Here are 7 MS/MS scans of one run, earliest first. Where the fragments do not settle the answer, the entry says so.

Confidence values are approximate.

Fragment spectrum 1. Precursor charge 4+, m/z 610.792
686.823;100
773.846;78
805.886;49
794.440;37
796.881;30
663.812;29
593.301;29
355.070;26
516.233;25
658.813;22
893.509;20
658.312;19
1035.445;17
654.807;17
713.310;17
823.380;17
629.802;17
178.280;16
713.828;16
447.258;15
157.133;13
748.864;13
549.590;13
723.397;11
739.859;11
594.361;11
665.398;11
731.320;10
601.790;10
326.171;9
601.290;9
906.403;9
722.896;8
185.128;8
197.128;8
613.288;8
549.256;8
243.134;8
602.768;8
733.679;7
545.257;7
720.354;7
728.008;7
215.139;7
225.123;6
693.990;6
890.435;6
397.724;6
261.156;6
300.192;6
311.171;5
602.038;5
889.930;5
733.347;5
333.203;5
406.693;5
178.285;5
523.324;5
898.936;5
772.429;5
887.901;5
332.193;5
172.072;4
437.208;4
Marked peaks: y(10) 2+ at 613.288, y(11) 2+ +T at 663.812, y(12) 2+ +I at 720.354, y(13) 2+ +G at 748.864, y(14) 2+ +N at 805.886, y(16) 2+ +SV at 898.936, y(20) 3+ at 733.347, b(2) +EI at 243.134, b(5) +TGD at 516.233, b(7) +QS at 731.320, y(5)-H2O at 545.257, y(11)-H2O 2+ at 654.807, y(13)-H2O 2+ at 739.859, y(14)-H2O 2+ at 796.881, y(16)-H2O 2+ at 889.930, b(2)-H2O at 225.123, b(3)-H2O at 326.171, b(7)-H2O at 713.310, a(2) at 215.139, y(20) 3+ isotope at 733.679, y(16)-H2O 2+ isotope at 890.435
Likeliest peptide: EITGDQSVNGITYVDRETGEEK (confidence 90%)

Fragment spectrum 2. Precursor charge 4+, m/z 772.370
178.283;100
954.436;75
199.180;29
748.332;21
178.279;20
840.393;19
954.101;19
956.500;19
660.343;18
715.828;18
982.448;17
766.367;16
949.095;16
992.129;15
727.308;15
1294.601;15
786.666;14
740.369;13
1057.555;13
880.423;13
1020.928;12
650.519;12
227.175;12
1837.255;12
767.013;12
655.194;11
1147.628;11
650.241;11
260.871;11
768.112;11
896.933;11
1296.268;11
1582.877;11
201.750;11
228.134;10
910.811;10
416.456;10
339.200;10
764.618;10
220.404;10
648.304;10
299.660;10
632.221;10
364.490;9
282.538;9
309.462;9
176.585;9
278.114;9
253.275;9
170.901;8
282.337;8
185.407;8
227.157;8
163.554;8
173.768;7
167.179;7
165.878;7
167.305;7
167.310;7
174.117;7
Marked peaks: y(5) at 660.343, y(10) at 1294.601, y(24) 3+ at 954.101, y(24) 4+ at 715.828, b(2) +II at 227.175, b(13) 2+ at 748.332, b(15) 2+ +IA at 840.393, b(16) 2+ +L at 896.933, a(2) at 199.180, precursor-NH3 4+ at 768.112
Likeliest peptide: IINQSNHHSEGDYIALYDEQVNDQKR (confidence 60%)

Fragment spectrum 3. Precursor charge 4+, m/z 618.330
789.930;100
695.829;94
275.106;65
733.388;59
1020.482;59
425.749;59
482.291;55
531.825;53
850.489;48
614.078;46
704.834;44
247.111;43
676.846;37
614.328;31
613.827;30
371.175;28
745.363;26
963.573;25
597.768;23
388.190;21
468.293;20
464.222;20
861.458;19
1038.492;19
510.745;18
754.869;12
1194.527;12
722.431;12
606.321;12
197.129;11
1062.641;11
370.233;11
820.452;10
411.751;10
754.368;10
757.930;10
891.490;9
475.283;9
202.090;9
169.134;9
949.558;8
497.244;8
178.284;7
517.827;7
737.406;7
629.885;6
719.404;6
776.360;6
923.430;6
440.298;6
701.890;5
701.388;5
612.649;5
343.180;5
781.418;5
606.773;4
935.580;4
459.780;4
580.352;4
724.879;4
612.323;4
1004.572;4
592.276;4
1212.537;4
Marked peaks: y(5) at 592.276, y(9) at 1038.492, y(10) +C[+71.0371] at 1212.537, y(10) 2+ at 606.773, y(12) 2+ +PV at 704.834, y(13) 2+ +V at 754.368, b(4) at 440.298, b(7) +PGQ at 722.431, b(8) +Q at 850.489, b(8) 2+ at 425.749, b(9) +I at 963.573, b(9) 2+ at 482.291, b(10) +V at 1062.641, b(10) 2+ at 531.825, b(11) 2+ +P at 580.352, b(12) 2+ +V at 629.885, y(7)-H2O at 776.360, y(8)-H2O at 923.430, y(9)-H2O at 1020.482, y(9)-H2O 2+ at 510.745, y(10)-H2O at 1194.527, y(10)-H2O 2+ at 597.768, y(12)-H2O 2+ at 695.829, y(13)-H2O 2+ at 745.363, a(9) at 935.580, precursor-H2O 4+ at 613.827, precursor-NH3 4+ at 614.078, VP-CO internal at 169.134, VP internal at 197.129, PVC[+71.0371] internal at 371.175, precursor-NH3 4+ isotope at 614.328, y(13) 2+ isotope at 754.869
Likeliest peptide: IGIRPGQQIVPVC[+71.0371]PFTTMANEK (confidence 90%)

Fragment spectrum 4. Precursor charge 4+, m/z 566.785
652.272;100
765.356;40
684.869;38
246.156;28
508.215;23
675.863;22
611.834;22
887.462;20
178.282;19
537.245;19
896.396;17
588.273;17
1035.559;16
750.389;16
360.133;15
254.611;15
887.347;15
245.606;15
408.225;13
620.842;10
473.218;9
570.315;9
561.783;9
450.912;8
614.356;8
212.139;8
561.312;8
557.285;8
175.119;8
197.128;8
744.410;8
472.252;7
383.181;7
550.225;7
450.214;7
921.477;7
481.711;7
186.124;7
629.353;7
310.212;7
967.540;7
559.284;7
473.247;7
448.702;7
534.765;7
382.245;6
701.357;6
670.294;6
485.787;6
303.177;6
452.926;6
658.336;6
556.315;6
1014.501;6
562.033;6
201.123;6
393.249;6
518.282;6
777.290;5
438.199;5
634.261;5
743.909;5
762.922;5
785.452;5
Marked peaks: y(1) +R at 175.119, y(2) +Q at 303.177, y(3) +M[+15.9949] at 450.214, y(4) +S at 537.245, y(5) +D at 652.272, y(6) +L at 765.356, y(6) 2+ at 383.181, y(7) +M at 896.396, y(7) 2+ at 448.702, b(3) +C[+71.0371]NA at 360.133, b(4) +L at 473.218, b(6) +GK at 658.336, b(9) +PVI at 967.540, b(11) 2+ +TA at 570.315, b(12) 2+ +T at 620.842, b(13) 2+ +Q at 684.869, b(14) 2+ +M at 750.389, y(4)-CH4SO at 473.247, y(5)-CH4SO at 588.273, y(5)-H2O at 634.261, y(6)-CH4SO at 701.357, b(11)-H2O 2+ at 561.312, b(12)-H2O 2+ at 611.834, b(13)-H2O 2+ at 675.863, GK internal at 186.124, PV internal at 197.128, PVI internal at 310.212, GKPV internal at 382.245
Likeliest peptide: C[+71.0371]NALGKPVITATQMLDSM[+15.9949]QR (confidence 90%)

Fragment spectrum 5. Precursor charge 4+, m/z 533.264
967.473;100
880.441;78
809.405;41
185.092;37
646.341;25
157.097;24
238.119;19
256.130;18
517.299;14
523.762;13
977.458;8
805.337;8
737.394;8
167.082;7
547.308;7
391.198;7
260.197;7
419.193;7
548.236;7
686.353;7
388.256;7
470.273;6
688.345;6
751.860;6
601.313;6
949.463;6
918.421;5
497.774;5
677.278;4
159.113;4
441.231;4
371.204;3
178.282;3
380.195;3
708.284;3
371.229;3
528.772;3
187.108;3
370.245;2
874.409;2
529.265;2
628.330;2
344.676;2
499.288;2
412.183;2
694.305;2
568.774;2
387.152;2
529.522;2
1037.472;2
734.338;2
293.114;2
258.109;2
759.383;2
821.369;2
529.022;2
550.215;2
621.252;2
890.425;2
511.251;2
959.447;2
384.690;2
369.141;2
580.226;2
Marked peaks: y(2) +IK at 260.197, y(6) at 737.394, y(13) 2+ at 751.860, b(2) +SV at 187.108, b(6) at 529.265, b(7) +V at 628.330, b(5)-H2O at 412.183, b(6)-H2O at 511.251, a(2) at 159.113
Likeliest peptide: SVAGDVVSSTFDEVPENHIK (confidence 90%)

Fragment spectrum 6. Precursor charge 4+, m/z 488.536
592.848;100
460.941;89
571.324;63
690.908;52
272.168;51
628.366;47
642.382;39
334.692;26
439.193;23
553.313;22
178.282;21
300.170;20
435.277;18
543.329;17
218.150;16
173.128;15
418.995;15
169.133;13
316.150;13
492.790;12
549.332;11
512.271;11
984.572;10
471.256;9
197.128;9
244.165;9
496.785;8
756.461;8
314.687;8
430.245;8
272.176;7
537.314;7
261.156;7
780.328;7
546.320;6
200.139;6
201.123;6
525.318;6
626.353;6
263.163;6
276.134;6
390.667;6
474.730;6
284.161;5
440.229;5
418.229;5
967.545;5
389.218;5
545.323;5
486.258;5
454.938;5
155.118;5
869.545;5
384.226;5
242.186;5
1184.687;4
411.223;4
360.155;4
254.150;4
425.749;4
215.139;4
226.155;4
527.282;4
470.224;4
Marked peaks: y(2) +AK at 218.150, y(4) +AE at 418.229, y(6) +PI at 628.366, y(6) 2+ at 314.687, y(7) +K at 756.461, y(8) +L at 869.545, y(8) 2+ at 435.277, y(9) +D at 984.572, y(9) 2+ at 492.790, y(10) 2+ +I at 549.332, y(11) +S at 1184.687, y(11) 2+ at 592.848, y(12) 2+ +V at 642.382, y(13) 2+ +P at 690.908, y(13) 3+ at 460.941, b(2) +IW at 300.170, b(5) +ASI at 571.324, y(2)-H2O at 200.139, y(2)-NH3 at 201.123, b(4)-H2O at 440.229, b(5)-H2O at 553.313, a(2) at 272.176, a(5) at 543.329, PV-CO internal at 169.133, PV internal at 197.128, KP internal at 226.155, LK internal at 242.186, PVS internal at 284.161, SID internal at 316.150, PIAE internal at 411.223, PVSID internal at 512.271
Likeliest peptide: IWASIPVSIDLKPIAEAK (confidence 99%)

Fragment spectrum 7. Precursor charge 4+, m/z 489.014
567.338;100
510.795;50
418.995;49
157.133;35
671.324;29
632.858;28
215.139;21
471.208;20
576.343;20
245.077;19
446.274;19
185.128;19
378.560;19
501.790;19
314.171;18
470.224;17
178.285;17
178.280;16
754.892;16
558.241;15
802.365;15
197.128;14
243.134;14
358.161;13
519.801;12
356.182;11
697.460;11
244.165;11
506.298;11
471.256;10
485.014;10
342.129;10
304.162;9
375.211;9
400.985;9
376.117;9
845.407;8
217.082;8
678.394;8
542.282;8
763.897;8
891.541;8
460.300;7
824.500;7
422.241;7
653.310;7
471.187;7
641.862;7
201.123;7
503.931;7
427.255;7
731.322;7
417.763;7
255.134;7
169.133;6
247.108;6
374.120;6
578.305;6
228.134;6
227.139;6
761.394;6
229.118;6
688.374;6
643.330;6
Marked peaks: y(9) 2+ at 519.801, y(10) 2+ +L at 576.343, y(11) 2+ +M at 641.862, y(12) 3+ +E at 471.256, y(13) 2+ +D at 763.897, b(2) +AL at 185.128, b(3) +E at 314.171, b(4) +I at 427.255, b(5) +D at 542.282, b(6) +E at 671.324, b(7) +M at 802.365, y(6)-H2O at 697.460, y(7)-H2O 2+ at 417.763, y(8)-H2O at 891.541, y(8)-H2O 2+ at 446.274, y(9)-H2O 2+ at 510.795, y(10)-H2O 2+ at 567.338, y(11)-H2O 2+ at 632.858, y(13)-H2O 2+ at 754.892, b(6)-H2O at 653.310, a(2) at 157.133, a(6) at 643.330, LT-H2O internal at 197.128, ID-CO internal at 201.123, LT internal at 215.139, DE-CO internal at 217.082, ID internal at 229.118, LE internal at 243.134, DE internal at 245.077, EID internal at 358.161, DEM internal at 376.117
Likeliest peptide: ALEIDEMLEGHLTQLLK (confidence 90%)

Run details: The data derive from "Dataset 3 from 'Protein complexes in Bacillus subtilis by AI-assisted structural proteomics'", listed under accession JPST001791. Taxon: Bacillus subtilis subsp. subtilis str. 168. Proteolytic enzyme: trypsin. Instrument of acquisition: Orbitrap Fusion Lumos.